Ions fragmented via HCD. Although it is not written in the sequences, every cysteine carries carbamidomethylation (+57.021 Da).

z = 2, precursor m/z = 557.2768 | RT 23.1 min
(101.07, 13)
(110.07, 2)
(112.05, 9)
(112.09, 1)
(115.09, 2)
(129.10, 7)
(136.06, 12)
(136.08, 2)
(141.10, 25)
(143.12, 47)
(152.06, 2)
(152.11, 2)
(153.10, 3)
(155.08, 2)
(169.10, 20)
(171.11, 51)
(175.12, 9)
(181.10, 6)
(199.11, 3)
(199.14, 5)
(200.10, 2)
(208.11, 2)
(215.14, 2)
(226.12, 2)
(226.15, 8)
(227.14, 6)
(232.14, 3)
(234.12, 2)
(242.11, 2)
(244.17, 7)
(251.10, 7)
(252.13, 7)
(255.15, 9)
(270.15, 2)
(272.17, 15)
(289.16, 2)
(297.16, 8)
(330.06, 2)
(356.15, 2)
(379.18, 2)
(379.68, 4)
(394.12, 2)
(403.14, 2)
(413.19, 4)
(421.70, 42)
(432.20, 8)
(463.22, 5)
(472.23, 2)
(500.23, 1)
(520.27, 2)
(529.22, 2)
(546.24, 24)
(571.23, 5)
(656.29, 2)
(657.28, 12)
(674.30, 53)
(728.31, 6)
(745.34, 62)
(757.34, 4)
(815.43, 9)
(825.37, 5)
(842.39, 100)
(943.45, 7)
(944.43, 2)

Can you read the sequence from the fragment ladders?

The 2+ precursor ion, m/z 557.2768, has neutral mass 1112.539 Da.

y ladder as read from the C-terminus, with water plus a proton (19.018) as the base:
y1 175.12: +156.10 = R
y2 272.17: +97.05 = P
y3 432.20: +160.03 = C(+57.02)
y4 546.24: +114.04 = N
y5 674.30: +128.06 = Q
y6 745.34: +71.04 = A
y8 943.45: +198.11 = a gap (could be P + T, in either order)
Remaining mass between the last y ion and MH+: 170.10 = a gap (could be A + V, or G + L/I, in either order)

What the steps support is [170.10 Da][198.11 Da]AQNCPR; they leave the rest open.

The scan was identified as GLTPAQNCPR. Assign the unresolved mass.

Gap 170.10 -> GL (170.106)
Gap 198.11 -> TP (198.100)
Whole peptide: calculated 1112.540 Da, measured 1112.539.

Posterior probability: 99%
Peaks accounted for: 101.07 [imm Q] | 112.09 [imm R-NH3] | 141.10 [int. PA-CO] | 143.12 [a2] | 153.10 [b2-H2O] | 169.10 [int. PA] | 171.11 [b2] | 175.12 [y1] | 181.10 [int. TP-H2O] | 199.11 [int. TP] | 200.10 [int. AQ] | 215.14 [int. LT] | 244.17 [a3] | 252.13 [int. TPA-H2O] | 255.15 [y2-NH3] | 270.15 [int. TPA] | 272.17 [y2] | 297.16 [int. PAQ] | 403.14 [int. QNC] | 413.19 [y7-NH3^2] | 421.70 [y7^2] | 432.20 [y3] | 463.22 [y8-H2O^2] | 472.23 [y8^2] | 529.22 [y4-NH3] | 546.24 [y4] | 571.23 [int. PAQNC] | 657.28 [y5-NH3] | 674.30 [y5] | 728.31 [y6-NH3] | 745.34 [y6] | 943.45 [y8]